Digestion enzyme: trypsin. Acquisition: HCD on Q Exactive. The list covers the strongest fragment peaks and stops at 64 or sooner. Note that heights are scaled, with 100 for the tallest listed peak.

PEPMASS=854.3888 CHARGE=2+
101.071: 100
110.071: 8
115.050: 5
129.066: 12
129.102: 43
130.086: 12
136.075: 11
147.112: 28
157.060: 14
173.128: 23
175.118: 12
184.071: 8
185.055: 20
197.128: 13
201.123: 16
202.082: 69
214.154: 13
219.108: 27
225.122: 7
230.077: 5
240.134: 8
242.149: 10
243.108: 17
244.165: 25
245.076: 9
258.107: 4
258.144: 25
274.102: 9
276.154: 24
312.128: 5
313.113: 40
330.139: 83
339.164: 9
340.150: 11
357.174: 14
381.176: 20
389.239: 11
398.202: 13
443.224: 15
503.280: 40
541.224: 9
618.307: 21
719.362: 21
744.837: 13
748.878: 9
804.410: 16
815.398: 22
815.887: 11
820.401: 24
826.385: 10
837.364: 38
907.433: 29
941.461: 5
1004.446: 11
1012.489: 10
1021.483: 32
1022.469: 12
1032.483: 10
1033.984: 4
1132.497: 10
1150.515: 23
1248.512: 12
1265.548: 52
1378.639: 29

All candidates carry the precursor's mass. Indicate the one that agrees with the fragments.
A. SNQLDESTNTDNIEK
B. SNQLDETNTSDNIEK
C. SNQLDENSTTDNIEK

C. Ion types: b and y; matched: 13 for A, 12 for B and 15 for C.

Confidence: almost certain, 99%
Ions assigned: 101.071 Q immonium | 129.102 y1-H2O+ | 130.086 y1-NH3+ | 147.112 y1+ | 184.071 b2-H2O+ | 185.055 b2-NH3+ | 202.082 b2+ | 214.154 int QL-CO | 230.077 int DN | 242.149 int QL | 243.108 int NQ | 245.076 int DE | 258.144 y2-H2O+ | 276.154 y2+ | 312.128 b3-H2O+ | 313.113 b3-NH3+ | 330.139 b3+ | 357.174 int QLD | 389.239 y3+ | 443.224 b4+ | 503.280 y4+ | 541.224 b5-NH3+ | 618.307 y5+ | 719.362 y6+ | 744.837 y13-H2O++ | 820.401 y7+ | 907.433 y8+ | 1004.446 y9-NH3+ | 1021.483 y9+ | 1132.497 y10-H2O+ | 1150.515 y10+ | 1248.512 y11-NH3+ | 1265.548 y11+ | 1378.639 y12+